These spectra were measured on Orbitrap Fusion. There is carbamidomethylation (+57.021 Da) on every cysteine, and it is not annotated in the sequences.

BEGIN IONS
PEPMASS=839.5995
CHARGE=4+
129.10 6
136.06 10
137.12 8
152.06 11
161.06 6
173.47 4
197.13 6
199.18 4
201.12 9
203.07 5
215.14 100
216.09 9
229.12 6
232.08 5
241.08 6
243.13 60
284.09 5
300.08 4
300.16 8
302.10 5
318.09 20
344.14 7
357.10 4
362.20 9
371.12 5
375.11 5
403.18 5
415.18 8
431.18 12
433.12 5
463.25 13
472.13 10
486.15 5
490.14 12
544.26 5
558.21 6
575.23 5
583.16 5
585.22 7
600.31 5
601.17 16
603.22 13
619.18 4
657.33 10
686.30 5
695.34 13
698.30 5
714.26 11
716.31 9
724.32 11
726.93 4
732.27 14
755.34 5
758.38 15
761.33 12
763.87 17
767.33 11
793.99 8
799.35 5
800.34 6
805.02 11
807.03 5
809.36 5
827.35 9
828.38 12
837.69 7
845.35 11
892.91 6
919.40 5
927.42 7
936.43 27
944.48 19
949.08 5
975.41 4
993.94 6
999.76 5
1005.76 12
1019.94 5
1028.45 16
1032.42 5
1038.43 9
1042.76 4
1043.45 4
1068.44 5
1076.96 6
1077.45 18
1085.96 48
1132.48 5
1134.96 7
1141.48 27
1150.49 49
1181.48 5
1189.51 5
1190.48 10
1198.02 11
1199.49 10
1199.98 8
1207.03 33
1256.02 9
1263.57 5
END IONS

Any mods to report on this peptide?
Affirmative: phosphorylation on S12.

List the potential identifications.
LEGDSDDLLEDS[Phospho]DSEEHSRSDSVTGHTSQK, probability 0.85; alternatively LEGDSDDLLEDSDS[Phospho]EEHSRSDSVTGHTSQK, probability 0.10
The peaks do not settle the modification site.

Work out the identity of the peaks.
| m/z | ion |
|---|---|
| 129.10 | y1-H2O+ |
| 201.12 | internal VT |
| 203.07 | internal DS |
| 215.14 | a2+ |
| 229.12 | internal DL |
| 243.13 | b2+ |
| 284.09 | internal EGD-H2O |
| 300.08 | internal DSD-H2O |
| 300.16 | b3+ |
| 302.10 | internal EGD |
| 318.09 | internal DSD |
| 344.14 | internal DDL |
| 362.20 | y3+ |
| 375.11 | internal GDSD |
| 403.18 | internal DSVT |
| 415.18 | b4+ |
| 431.18 | internal SDDL |
| 433.12 | internal DSDD |
| 463.25 | y4+ |
| 600.31 | y5+ |
| 657.33 | y6+ |
| 695.34 | y13++ |
| 714.26 | b7-H2O+ |
| 732.27 | b7+ |
| 758.38 | y7+ |
| 763.87 | y14++ |
| 827.35 | b8-H2O+ |
| 828.38 | y15++ |
| 837.69 | y22+++ |
| 845.35 | b8+ |
| 892.91 | y16++ |
| 936.43 | y17++ |
| 944.48 | y9+ |
| 993.94 | y18++ |
| 1028.45 | y19-H3PO4++ |
| 1038.43 | y28+++ |
| 1068.44 | y19-H2O++ |
| 1077.45 | y19++ |
| 1085.96 | y20-H3PO4++ |
| 1134.96 | y20++ |
| 1150.49 | y21-H3PO4++ |
| 1190.48 | y21-H2O++ |
| 1207.03 | y22-H3PO4++ |
| 1256.02 | y22++ |
| 1263.57 | y23-H3PO4++ |

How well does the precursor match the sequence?
Error in ppm: +1.3 (calculated m/z 839.5984).

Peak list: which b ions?
b2, b3, b4, b7 and b8.

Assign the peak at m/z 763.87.
You are looking at y14++ at m/z 763.87, which corresponds to the last 14 residues (HSRSDSVTGHTSQK), charge 2+.

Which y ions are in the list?
y3, y4, y5, y6, y7, y9, y13, y14, y15, y16, y17, y18, y19, y20, y22 and y28.